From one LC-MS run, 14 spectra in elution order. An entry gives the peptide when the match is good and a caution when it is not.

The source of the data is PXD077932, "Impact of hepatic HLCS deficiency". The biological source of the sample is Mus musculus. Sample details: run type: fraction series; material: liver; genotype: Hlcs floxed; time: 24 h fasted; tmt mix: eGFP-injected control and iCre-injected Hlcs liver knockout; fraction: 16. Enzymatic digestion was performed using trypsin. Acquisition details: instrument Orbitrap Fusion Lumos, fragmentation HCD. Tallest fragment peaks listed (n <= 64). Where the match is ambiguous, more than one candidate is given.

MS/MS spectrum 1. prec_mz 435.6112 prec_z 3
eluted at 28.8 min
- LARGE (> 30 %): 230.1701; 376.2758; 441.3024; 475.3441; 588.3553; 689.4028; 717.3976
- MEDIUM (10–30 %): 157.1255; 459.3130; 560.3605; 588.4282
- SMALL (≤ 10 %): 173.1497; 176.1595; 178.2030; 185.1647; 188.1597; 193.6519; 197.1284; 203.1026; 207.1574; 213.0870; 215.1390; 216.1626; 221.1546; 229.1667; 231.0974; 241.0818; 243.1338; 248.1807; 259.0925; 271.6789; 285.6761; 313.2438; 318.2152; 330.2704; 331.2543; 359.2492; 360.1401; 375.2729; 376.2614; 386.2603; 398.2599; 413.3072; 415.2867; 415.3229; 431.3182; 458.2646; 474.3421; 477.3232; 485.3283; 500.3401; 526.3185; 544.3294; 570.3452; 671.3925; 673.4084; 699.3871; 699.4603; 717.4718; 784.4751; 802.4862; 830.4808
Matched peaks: y1 +K[+229.1629] (376.2758), y2 +V (475.3441), y3 +I (588.4282), y4 +E (717.4718), b2 +K[+229.1629]T (459.3130), b3 +E (588.3553), b4 +E (717.3976), b5 +I (830.4808), y1-NH3 (359.2492), y4-H2O (699.4603), b2-H2O (441.3024), b2-H2O++ (221.1546), b3-H2O (570.3452), b3-H2O++ (285.6761), b4-H2O (699.3871), a1 (330.2704), a2 (431.3182), a3 (560.3605), a4 (689.4028), a5 (802.4862), internal-TE-CO (203.1026), internal-TE-H2O (213.0870), internal-EI-CO (215.1390), internal-TE (231.0974), internal-EE-H2O (241.0818), internal-EI (243.1338), internal-EE (259.0925), internal-TEE (360.1401), whole tag (230.1701)
Best match: K[+229.1629]TEEIVK[+229.1629]
Confidence: 0.80
Neutral mass: 1303.812 Da

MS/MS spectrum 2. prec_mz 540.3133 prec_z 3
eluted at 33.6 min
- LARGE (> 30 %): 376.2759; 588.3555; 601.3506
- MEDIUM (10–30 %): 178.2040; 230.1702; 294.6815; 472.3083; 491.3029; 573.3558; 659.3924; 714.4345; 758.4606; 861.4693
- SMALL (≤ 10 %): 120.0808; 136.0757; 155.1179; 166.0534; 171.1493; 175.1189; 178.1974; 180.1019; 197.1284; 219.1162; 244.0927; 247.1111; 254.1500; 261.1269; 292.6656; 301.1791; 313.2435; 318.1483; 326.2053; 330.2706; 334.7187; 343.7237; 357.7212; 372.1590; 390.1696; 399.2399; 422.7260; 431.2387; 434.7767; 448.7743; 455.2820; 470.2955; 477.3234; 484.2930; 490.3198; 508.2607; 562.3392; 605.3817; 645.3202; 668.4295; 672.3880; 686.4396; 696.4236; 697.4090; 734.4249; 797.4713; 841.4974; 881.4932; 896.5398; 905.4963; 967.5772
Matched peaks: y1 +K[+229.1629] (376.2759), y2 +D (491.3029), y3 +P (588.3555), y3++ (294.6815), y4 +A (659.3924), y5 +V (758.4606), y6 +M[+15.9949] (905.4963), b2 +K[+229.1629]N (472.3083), b3 +E (601.3506), b3++ (301.1791), b4 +I (714.4345), b4++ (357.7212), b5 +M[+15.9949] (861.4693), b5++ (431.2387), y6-CH4SO (841.4974), b2-NH3 (455.2820), b3-NH3++ (292.6656), b4-H2O (696.4236), b4-NH3 (697.4090), b5-CH4SO (797.4713), b5-NH3++ (422.7260), b6-CH4SO (896.5398), b7-CH4SO (967.5772), a1 (330.2706), a3 (573.3558), a4 (686.4396), internal-M[+15.9949]V-CO (219.1162), internal-NE (244.0927), internal-M[+15.9949]V (247.1111), internal-IM[+15.9949] (261.1269), internal-M[+15.9949]VA (318.1483), internal-EIM[+15.9949]-H2O (372.1590), internal-EIM[+15.9949] (390.1696), whole tag (230.1702)
Best match: K[+229.1629]NEIM[+15.9949]VAPDK[+229.1629]
Confidence: 0.90
Competing matches: [+229.1629]-KNEIM[+15.9949]VAPDK[+229.1629] (confidence 0.05)
Molecular formula: C65[13C]8H125N15[15N]2O21S; Mass error: +0.9 ppm; Species: Mus musculus; Neutral mass: 1617.918 Da

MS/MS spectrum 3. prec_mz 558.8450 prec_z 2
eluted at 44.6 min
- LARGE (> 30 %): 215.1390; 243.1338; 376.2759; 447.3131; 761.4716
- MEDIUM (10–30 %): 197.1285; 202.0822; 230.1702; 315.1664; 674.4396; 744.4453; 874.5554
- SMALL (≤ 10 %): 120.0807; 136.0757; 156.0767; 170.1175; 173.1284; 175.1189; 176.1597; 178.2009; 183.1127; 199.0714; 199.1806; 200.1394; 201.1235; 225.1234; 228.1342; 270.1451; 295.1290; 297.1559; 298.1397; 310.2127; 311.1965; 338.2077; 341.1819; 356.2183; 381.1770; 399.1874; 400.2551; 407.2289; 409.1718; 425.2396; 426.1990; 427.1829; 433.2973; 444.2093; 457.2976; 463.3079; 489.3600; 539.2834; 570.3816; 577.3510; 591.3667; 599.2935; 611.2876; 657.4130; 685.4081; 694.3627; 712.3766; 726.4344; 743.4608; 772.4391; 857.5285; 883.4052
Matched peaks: y1 +K[+229.1629] (376.2759), y2 +A (447.3131), y4 +NL (674.4396), y5 +S (761.4716), y6 +I (874.5554), b2 +EI (243.1338), b3 +I (356.2183), y4-NH3 (657.4130), y5-H2O (743.4608), y5-NH3 (744.4453), y6-NH3 (857.5285), b2-H2O (225.1234), b3-H2O (338.2077), b4-H2O (425.2396), b5-H2O (539.2834), a2 (215.1390), internal-IS-CO (173.1284), internal-IS-H2O (183.1127), internal-NL-CO (200.1394), internal-IS (201.1235), internal-SN (202.0822), internal-NL (228.1342), internal-ISN-H2O (297.1559), internal-ISN (315.1664), whole tag (230.1702)
Best match: EIISNLAK[+229.1629]
Confidence: 0.98
Molecular formula: C47[13C]4H90N11[15N]O15; Mass error: +0.1 ppm; Species: Mus musculus; Neutral mass: 1115.675 Da

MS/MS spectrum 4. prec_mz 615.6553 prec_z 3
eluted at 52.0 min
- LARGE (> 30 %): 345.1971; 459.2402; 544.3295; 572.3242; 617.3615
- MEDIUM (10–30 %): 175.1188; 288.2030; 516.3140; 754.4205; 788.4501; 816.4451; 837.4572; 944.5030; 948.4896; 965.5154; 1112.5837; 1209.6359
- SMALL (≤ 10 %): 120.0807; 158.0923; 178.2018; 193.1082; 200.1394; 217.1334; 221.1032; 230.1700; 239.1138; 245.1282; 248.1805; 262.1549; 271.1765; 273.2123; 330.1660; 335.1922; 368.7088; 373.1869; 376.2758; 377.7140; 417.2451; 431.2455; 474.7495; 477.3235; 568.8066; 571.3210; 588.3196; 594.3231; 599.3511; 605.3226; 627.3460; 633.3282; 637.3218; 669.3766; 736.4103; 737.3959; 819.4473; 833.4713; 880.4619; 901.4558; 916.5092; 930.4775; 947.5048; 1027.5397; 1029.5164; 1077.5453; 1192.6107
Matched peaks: y1 +R (175.1188), y2 +L (288.2030), y3 +E (417.2451), y4 +V (516.3140), y5 +T (617.3615), y6 +H (754.4205), y6++ (377.7140), y7 +M[+15.9949] (901.4558), y8 +Q (1029.5164), y10++ +PF (637.3218), b1 +[+229.1629]-N[+0.9840] (345.1971), b2 +N (459.2402), b3 +I (572.3242), b4 +P (669.3766), b5 +F (816.4451), b6 +Q (944.5030), y1-NH3 (158.0923), y2-NH3 (271.1765), y5-H2O (599.3511), y6-H2O (736.4103), y6-NH3 (737.3959), y6-H2O++ (368.7088), y7-CH4SO (837.4572), y8-CH4SO (965.5154), y9-CH4SO (1112.5837), y10-CH4SO (1209.6359), y10-CH4SO++ (605.3226), b7-CH4SO (1027.5397), a2 (431.2455), a3 (544.3295), a5 (788.4501), a6 (916.5092), precursor-CH4SO+++ (594.3231), internal-PF-CO (217.1334), internal-HT-H2O (221.1032), internal-HT (239.1138), internal-PF (245.1282), internal-TVE (330.1660), internal-PFQ (373.1869), imm F (120.0807), whole tag (230.1700)
Best match: [+229.1629]-N[+0.9840]NIPFQM[+15.9949]HTVELR
Confidence: 0.98
Molecular formula: C78[13C]4H130N21[15N]O24S; Mass error: -0.7 ppm; Species: Mus musculus; Neutral mass: 1843.944 Da

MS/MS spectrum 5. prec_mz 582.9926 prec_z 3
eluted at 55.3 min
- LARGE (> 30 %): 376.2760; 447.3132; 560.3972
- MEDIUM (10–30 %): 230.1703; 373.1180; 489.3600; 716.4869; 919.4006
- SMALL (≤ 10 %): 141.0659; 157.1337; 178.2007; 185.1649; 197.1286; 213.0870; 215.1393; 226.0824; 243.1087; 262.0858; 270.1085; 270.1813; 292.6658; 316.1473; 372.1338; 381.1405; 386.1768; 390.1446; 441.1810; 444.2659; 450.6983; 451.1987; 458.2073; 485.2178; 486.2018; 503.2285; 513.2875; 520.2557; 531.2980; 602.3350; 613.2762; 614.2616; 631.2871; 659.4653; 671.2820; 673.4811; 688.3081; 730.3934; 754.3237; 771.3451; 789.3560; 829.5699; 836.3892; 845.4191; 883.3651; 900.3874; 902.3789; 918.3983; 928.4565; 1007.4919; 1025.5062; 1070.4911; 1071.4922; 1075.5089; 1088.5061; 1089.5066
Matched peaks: y1 +K[+229.1629] (376.2760), y2 +A (447.3132), y3 +L (560.3972), y4 +V (659.4653), y5 +G (716.4869), y6 +I (829.5699), b2 +QN (243.1087), b3 +M[+15.9949] (390.1446), b4 +L (503.2285), b5 +Q (631.2871), b6 +G (688.3081), b7 +T (789.3560), b8 +E (918.3983), b10 +IG (1088.5061), b2-NH3 (226.0824), b3-H2O (372.1338), b3-NH3 (373.1180), b4-H2O (485.2178), b4-NH3 (486.2018), b5-H2O (613.2762), b5-NH3 (614.2616), b6-NH3 (671.2820), b7-H2O (771.3451), b8-H2O (900.3874), b10-H2O (1070.4911), internal-NM[+15.9949] (262.0858), internal-IGV (270.1813), whole tag (230.1703)
Best match: QNM[+15.9949]LQGTEIGVLAK[+229.1629]
Confidence: 0.99
Molecular formula: C72[13C]4H132N19[15N]O24S; Mass error: +0.6 ppm; Species: Mus musculus; Neutral mass: 1745.956 Da

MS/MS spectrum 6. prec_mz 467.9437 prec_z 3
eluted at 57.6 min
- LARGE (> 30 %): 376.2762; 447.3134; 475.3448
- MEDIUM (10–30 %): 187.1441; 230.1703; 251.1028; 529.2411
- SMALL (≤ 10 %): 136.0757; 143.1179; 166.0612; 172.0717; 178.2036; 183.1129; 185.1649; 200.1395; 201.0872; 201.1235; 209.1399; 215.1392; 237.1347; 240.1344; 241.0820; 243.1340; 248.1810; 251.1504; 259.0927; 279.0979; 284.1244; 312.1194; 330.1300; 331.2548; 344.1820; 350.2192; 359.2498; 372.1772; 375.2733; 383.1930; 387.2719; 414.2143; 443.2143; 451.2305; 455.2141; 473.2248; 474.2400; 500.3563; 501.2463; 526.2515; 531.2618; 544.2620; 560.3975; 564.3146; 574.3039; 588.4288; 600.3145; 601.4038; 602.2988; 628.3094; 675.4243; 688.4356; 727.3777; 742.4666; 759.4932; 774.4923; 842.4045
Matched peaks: y1 +K[+229.1629] (376.2762), y2 +V (475.3448), y3 +I (588.4288), y5 +GN (759.4932), b2 +TL (215.1392), b3 +E (344.1820), b4 +E (473.2248), b5 +A (544.2620), y1-NH3 (359.2498), y5-NH3 (742.4666), b4-H2O (455.2141), b5-H2O (526.2515), a2 (187.1441), internal-GN (172.0717), internal-EA (201.0872), internal-EE-H2O (241.0820), internal-LE (243.1340), internal-EE (259.0927), internal-EEA-H2O (312.1194), internal-EEA (330.1300), internal-LEE (372.1772), internal-LEEA (443.2143), whole tag (230.1703)
Best match: TLEEAVGNIVK[+229.1629]
Confidence: 0.99
Molecular formula: C59[13C]4H109N14[15N]O20; Mass error: +1.1 ppm; Species: Mus musculus; Neutral mass: 1400.809 Da

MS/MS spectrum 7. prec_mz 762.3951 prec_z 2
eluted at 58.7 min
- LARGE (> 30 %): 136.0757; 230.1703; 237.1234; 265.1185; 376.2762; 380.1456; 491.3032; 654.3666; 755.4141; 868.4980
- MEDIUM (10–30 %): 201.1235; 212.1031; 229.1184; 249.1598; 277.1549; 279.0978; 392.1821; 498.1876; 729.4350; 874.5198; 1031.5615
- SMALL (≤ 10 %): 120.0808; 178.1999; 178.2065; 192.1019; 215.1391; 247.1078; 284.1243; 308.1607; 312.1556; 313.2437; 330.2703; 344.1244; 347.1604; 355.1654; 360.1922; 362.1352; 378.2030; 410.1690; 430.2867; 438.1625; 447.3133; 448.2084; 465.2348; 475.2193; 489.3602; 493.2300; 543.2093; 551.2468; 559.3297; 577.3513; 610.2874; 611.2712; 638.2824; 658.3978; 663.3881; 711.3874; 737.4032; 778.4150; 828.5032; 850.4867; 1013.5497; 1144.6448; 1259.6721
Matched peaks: y1 +K[+229.1629] (376.2762), y2 +D (491.3032), y3 +Y (654.3666), y4 +T (755.4141), y5 +I (868.4980), y6 +Y (1031.5615), y7 +L (1144.6448), y8 +D (1259.6721), b2 +TY (265.1185), b3 +D (380.1456), b4 +L (493.2300), y4-H2O (737.4032), y5-H2O (850.4867), y6-H2O (1013.5497), b2-H2O (247.1078), b3-H2O (362.1352), b4-H2O (475.2193), b5-H2O (638.2824), a2 (237.1234), a4 (465.2348), internal-DL-CO (201.1235), internal-IT (215.1391), internal-DL (229.1184), internal-LY-CO (249.1598), internal-LY (277.1549), internal-YD (279.0978), internal-YIT-H2O (360.1922), internal-YIT (378.2030), internal-YDL (392.1821), imm Y (136.0757), whole tag (230.1703)
Best match: TYDLYITYDK[+229.1629]
Confidence: 0.99
Molecular formula: C69[13C]4H107N12[15N]O22; Mass error: -0.1 ppm; Species: Mus musculus; Neutral mass: 1522.776 Da

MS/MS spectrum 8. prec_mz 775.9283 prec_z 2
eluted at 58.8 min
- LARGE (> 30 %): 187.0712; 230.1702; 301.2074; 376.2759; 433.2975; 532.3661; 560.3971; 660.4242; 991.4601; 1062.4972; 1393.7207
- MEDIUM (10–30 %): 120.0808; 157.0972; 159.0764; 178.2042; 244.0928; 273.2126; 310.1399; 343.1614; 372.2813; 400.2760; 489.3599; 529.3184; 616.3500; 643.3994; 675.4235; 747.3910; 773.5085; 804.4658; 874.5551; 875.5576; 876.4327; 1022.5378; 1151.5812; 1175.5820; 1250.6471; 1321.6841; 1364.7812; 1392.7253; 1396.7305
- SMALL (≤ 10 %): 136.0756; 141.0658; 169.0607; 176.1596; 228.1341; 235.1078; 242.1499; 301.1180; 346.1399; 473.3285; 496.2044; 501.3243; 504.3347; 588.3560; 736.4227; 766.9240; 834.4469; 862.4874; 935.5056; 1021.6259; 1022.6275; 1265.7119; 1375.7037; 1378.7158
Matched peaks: y1 +K[+229.1629] (376.2759), y2 +L (489.3599), y3 +A (560.3971), y4 +D (675.4235), y5 +E (804.4658), y6 +M (935.5056), y7 +S (1022.5378), y8 +E (1151.5812), y9 +V (1250.6471), b1 +[+229.1629]-A (301.2074), b2 +V (400.2760), b3 +E (529.3184), b4 +S (616.3500), b5 +M (747.3910), b6 +E (876.4327), b7 +D (991.4601), b8 +A (1062.4972), b9 +L (1175.5820), a1 (273.2126), a2 (372.2813), a3 (501.3243), a4 (588.3560), precursor-H2O++ (766.9240), internal-DA-CO (159.0764), internal-DA (187.0712), whole tag (230.1702)
Best match: [+229.1629]-AVESMEDALK[+229.1629]
Confidence: 0.99
Molecular formula: C61[13C]8H117N13[15N]2O22S; Mass error: -0.4 ppm; Species: Mus musculus; Neutral mass: 1549.842 Da; Cleavage: one end was not made by the enzyme

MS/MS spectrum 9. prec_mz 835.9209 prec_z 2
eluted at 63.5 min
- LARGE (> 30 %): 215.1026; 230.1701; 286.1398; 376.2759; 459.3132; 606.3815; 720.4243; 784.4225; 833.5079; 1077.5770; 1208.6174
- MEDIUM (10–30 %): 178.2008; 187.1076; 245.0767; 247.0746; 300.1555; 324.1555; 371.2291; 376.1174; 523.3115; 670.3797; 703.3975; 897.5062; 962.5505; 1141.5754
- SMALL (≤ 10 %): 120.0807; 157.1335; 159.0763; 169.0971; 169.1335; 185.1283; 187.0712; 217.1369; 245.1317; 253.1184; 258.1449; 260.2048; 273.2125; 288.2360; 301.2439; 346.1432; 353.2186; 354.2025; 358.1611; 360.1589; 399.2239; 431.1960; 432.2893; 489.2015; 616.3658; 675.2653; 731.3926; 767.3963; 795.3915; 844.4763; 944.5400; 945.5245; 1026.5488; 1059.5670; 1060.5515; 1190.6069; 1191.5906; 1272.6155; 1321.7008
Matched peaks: y1 +K[+229.1629] (376.2759), y2 +M[+15.9949] (523.3115), y3 +F (670.3797), y4 +N (784.4225), y5 +I (897.5062), y6 +E (1026.5488), y7 +D (1141.5754), y8 +M (1272.6155), b2 +VD (215.1026), b3 +A (286.1398), b4 +L (399.2239), y2-CH4SO (459.3132), y3-CH4SO (606.3815), y4-CH4SO (720.4243), y4-NH3 (767.3963), y5-CH4SO (833.5079), y6-CH4SO (962.5505), y7-CH4SO (1077.5770), y8-CH4SO (1208.6174), y9-CH4SO (1321.7008), a2 (187.1076), a3 (258.1449), a4 (371.2291), internal-DAL (300.1555), internal-DEI (358.1611), internal-LMD (360.1589), internal-MDE (376.1174), internal-DALM (431.1960), internal-LMDE (489.2015), imm F (120.0807), whole tag (230.1701)
Best match: VDALMDEINFM[+15.9949]K[+229.1629]
Confidence: 0.99
Molecular formula: C70[13C]4H120N15[15N]O23S2; Mass error: +0.9 ppm; Neutral mass: 1669.827 Da

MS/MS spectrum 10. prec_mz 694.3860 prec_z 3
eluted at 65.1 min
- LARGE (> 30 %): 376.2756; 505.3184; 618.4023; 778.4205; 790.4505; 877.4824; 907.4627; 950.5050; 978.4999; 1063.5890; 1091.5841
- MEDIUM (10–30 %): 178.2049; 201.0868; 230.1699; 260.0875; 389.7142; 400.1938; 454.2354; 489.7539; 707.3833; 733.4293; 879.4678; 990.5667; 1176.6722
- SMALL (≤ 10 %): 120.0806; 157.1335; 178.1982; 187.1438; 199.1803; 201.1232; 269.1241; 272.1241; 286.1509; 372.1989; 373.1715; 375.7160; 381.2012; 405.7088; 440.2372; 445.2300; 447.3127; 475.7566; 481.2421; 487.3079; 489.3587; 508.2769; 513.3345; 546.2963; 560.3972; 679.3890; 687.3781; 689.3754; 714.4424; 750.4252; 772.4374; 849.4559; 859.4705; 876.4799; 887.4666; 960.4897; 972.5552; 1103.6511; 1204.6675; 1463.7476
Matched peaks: y1 +K[+229.1629] (376.2756), y2 +E (505.3184), y3 +L (618.4023), y4 +D (733.4293), y5 +G (790.4505), y6 +S (877.4824), y7 +L (990.5667), y8 +L (1103.6511), b2 +ER (286.1509), b3 +N (400.1938), b6 +PPL (707.3833), b7 +A (778.4205), b7++ (389.7142), b8 +E (907.4627), b8++ (454.2354), b9 +A (978.4999), b9++ (489.7539), b10 +L (1091.5841), b10++ (546.2963), b11 +L (1204.6675), b14 +SGD (1463.7476), y2-H2O (487.3079), y5-H2O (772.4374), y6-H2O (859.4705), y7-H2O (972.5552), b2-NH3 (269.1241), b6-H2O (689.3754), b7-NH3++ (381.2012), b8-H2O++ (445.2300), b9-H2O (960.4897), b9-NH3++ (481.2421), a3 (372.1989), a6 (679.3890), a7 (750.4252), a8 (879.4678), a9 (950.5050), a10 (1063.5890), a11 (1176.6722), internal-AE (201.0868), internal-LS (201.1232), internal-SGD (260.0875), internal-AEA (272.1241), internal-LSGD (373.1715), internal-PPLAE (508.2769), whole tag (230.1699)
Best match: ERNPPLAEALLSGDLEK[+229.1629]
Confidence: 0.99
Molecular formula: C88[13C]4H154N23[15N]O30; Mass error: -0.3 ppm; Species: Mus musculus; Neutral mass: 2080.136 Da

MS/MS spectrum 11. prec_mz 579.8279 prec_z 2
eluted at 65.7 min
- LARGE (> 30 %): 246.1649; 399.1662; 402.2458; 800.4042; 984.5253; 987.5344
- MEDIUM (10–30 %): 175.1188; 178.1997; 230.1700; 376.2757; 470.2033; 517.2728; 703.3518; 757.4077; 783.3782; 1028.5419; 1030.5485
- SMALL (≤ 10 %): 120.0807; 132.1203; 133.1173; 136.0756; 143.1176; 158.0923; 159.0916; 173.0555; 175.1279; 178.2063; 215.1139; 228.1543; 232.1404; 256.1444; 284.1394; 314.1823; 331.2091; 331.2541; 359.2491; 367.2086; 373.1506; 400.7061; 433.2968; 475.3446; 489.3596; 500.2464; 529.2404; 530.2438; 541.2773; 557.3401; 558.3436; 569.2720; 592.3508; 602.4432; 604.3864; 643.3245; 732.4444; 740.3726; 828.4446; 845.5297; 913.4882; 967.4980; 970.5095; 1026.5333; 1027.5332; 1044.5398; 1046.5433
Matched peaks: none
Best match: unknown
Neutral mass: 1157.641 Da

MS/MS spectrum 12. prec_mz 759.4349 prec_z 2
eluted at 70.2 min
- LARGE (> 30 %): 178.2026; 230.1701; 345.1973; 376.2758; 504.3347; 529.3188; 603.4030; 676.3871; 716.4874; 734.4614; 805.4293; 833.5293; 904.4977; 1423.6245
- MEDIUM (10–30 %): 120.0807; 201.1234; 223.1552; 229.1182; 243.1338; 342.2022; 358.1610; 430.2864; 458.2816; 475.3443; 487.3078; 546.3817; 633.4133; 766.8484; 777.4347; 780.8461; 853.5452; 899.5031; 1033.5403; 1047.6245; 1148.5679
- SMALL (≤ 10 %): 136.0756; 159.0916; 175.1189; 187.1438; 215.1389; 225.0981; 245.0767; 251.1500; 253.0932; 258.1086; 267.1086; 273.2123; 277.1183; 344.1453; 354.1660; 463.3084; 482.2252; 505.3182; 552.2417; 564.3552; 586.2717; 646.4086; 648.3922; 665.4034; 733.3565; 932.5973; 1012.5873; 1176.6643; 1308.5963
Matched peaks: y1 +K[+229.1629] (376.2758), y2 +V (475.3443), y3 +A (546.3817), y4 +S (633.4133), y5 +T (734.4614), y6 +V (833.5293), y7 +V (932.5973), y8 +D (1047.6245), y9 +E (1176.6643), b2 +DI (229.1182), b3 +L (342.2022), b5 +ED (586.2717), a2 (201.1234), internal-EDV (344.1453), internal-LED (358.1610), whole tag (230.1701)
Best match: DILEDVVTSAVK[+229.1629]
Confidence: 0.99
Molecular formula: C64[13C]4H117N14[15N]O23; Mass error: +0.1 ppm; Species: Mus musculus; Neutral mass: 1516.855 Da

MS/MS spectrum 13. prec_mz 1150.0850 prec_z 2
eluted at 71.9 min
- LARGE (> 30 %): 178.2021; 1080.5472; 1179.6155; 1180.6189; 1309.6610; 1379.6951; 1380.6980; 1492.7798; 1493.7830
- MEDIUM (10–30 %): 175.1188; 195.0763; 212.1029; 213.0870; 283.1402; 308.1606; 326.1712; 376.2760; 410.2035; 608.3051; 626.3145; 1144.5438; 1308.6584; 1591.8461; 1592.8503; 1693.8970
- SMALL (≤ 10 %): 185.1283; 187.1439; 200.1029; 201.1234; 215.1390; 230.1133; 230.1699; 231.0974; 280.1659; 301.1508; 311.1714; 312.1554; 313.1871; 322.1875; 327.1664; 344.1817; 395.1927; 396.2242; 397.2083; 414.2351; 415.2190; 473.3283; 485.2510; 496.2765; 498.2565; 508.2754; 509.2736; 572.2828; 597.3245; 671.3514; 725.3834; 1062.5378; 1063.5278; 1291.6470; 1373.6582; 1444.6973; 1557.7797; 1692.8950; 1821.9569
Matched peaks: y1 +R (175.1188), y2 +F (322.1875), y3 +Y (485.2510), y4 +S (572.2828), y5 +V (671.3514), y9 (1144.5438), b2 +ET (231.0974), b3 +L (344.1817), b4 +A (415.2190), y9-CH4SO (1080.5472), y10-CH4SO (1179.6155), y11-CH4SO (1308.6584), y12-CH4SO (1379.6951), y13-CH4SO (1492.7798), y14-CH4SO (1591.8461), y15-CH4SO (1692.8950), b2-H2O (213.0870), b3-H2O (326.1712), b4-H2O (397.2083), b6-H2O (626.3145), b7-H2O (725.3834), y10-CH4SO iso1 (1180.6189), y12-CH4SO iso1 (1380.6980)
Best match: ETLAQTVLAEVPTQM[+15.9949]VSYFR
Confidence: 0.90
Molecular formula: C102H163N25O33S; Mass error: -0.5 ppm; Species: Mus musculus; Neutral mass: 2298.155 Da

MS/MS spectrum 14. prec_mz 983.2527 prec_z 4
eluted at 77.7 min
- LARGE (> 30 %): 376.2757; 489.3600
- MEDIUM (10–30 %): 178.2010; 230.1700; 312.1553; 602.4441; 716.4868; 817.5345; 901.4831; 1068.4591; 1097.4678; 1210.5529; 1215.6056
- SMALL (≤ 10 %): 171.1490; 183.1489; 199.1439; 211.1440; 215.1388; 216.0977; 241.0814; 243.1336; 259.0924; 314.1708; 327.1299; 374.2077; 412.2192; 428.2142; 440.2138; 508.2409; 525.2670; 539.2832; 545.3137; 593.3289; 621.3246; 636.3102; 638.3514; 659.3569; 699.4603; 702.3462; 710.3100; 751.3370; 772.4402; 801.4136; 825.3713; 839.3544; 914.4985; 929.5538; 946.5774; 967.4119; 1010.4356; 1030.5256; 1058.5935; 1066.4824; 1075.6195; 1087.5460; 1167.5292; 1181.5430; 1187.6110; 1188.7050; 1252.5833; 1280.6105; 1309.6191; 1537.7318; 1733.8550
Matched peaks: y1 +K[+229.1629] (376.2757), y2 +L (489.3600), y3 +I (602.4441), y4 +N (716.4868), y5 +T (817.5345), y6 +E (946.5774), y7 +E (1075.6195), y8 +L (1188.7050), b2 +VV (199.1439), b3 +D (314.1708), b4 +N (428.2142), b5 +P (525.2670), b6 +I (638.3514), b7 +Y (801.4136), b8 +L (914.4985), b17 (1733.8550), y4-NH3 (699.4603), y6-NH3 (929.5538), y7-NH3 (1058.5935), b5-NH3 (508.2409), b6-NH3 (621.3246), a2 (171.1490), internal-PI-CO (183.1489), internal-PI (211.1440), internal-LT (215.1388), internal-TN (216.0977), internal-EE-H2O (241.0814), internal-EL (243.1336), internal-EE (259.0924), internal-DNP (327.1299), internal-PIY (374.2077), internal-DNPI (440.2138), whole tag (230.1700)
Best match: VVDNPIYLSDM[+15.9949]GAALTGAESHELQDVLEETNILK[+229.1629]
Confidence: 0.85
Molecular formula: C168[13C]4H278N41[15N]O60S; Mass error: -0.0 ppm; Species: Mus musculus; Neutral mass: 3928.982 Da